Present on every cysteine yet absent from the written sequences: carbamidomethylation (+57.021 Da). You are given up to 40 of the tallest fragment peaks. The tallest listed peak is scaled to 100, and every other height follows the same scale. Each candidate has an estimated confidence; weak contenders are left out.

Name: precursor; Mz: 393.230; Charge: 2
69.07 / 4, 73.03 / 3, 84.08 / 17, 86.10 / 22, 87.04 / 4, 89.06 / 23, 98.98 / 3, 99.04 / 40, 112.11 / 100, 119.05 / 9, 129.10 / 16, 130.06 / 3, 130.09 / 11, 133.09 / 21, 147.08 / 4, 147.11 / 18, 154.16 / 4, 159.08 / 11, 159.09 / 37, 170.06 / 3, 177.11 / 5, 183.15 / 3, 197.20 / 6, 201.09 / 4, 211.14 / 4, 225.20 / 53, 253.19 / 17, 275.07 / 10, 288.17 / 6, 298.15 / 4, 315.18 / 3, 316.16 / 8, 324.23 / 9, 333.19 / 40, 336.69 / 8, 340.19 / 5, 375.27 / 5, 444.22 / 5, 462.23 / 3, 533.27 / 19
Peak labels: 333.19 [y3]; 86.10 [immonium L/I]; 324.23 [b3]; 336.69 [y6(2+)]; 316.16 [y3-17]; 444.22 [y4-18]; 315.18 [y3-18]; 462.23 [y4]
Rank 1: LIPETGR - 0.45; alternatively LLPETGR - 0.45
Mass alone cannot separate the I and L versions.

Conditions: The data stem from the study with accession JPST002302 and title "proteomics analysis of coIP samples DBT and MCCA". Material from Mus musculus was analysed. Sample details: genotype: wild type; treatment: anti-MCCA antibody pull-down. Digestion: trypsin. Instrument = Q Exactive; fragmentation = HCD.